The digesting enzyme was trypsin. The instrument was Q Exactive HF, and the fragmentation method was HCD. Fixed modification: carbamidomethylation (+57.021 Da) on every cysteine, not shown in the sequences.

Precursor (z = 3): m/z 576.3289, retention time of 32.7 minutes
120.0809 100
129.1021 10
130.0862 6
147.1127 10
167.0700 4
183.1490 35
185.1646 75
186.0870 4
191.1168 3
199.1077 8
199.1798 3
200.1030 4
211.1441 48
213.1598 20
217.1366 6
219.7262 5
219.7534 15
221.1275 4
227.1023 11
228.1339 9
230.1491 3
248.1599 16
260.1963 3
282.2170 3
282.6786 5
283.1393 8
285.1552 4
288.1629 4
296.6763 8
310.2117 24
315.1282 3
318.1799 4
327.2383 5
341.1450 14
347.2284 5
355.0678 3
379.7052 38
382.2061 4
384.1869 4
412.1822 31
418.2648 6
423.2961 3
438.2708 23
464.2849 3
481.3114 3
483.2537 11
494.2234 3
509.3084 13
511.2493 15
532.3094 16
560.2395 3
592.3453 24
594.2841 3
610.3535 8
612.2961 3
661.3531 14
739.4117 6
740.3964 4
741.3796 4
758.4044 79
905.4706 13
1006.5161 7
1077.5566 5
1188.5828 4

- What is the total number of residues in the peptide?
  Residue count: 16.

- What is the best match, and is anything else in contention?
  LVPLVQATFPENAVTK
Confidence: 99%

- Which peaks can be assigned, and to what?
  imm. F = 120.08 | y7 = 758.40 | a2 = 185.16 | int(PL) = 211.14 | y7++ = 379.71 | int(PL-CO) = 183.15 | int(PENA) = 412.18 | b3 = 310.21 | int(PLVQ) = 438.27 | b2 = 213.16 | y5 = 532.31 | y2 = 248.16 | int(PENAV) = 511.25 | int(PEN) = 341.15 | y6 = 661.35 | int(PLVQA) = 509.31 | y8 = 905.47 | int(PE) = 227.10 | y1-H2O = 129.10 | y1 = 147.11 | int(VQ) = 228.13 | int(PE-CO) = 199.11 | int(PLVQAT) = 610.35 | y9 = 1006.52 | y4 = 418.26 | y1-NH3 = 130.09 | y3 = 347.23 | y10 = 1077.56 | y7-H2O = 740.40 | y11-NH3 = 1188.58 | int(NAV) = 285.16 | y7-NH3 = 741.38 | int(QA) = 200.10 | int(NA) = 186.09 | int(ENA) = 315.13 | int(PENAVT) = 612.30 | y2-H2O = 230.15 | b4 = 423.30 | a3 = 282.22

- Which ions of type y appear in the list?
  y1, y2, y3, y4, y5, y6, y7, y8, y9 and y10.

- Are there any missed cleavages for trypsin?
  There are none.